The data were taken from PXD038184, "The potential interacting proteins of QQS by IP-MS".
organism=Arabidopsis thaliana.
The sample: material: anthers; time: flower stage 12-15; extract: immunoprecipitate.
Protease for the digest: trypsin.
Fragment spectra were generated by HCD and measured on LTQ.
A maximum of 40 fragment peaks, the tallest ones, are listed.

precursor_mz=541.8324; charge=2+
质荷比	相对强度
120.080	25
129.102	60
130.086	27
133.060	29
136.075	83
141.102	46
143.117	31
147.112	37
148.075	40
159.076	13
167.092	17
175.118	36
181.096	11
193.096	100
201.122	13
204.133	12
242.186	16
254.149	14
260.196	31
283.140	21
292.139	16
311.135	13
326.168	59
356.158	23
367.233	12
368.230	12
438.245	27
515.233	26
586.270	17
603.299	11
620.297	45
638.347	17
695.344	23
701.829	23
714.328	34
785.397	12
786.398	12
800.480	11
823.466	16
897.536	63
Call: (+57.02)-KPGVLVGDLK
Assignment confidence: 0.35
Peak identities: y9 = 897.536, y1-H2O = 129.102, y1 = 147.112, y2 = 260.196, y1-NH3 = 130.086, b8 = 823.466, y2-H2O = 242.186, y8 = 800.480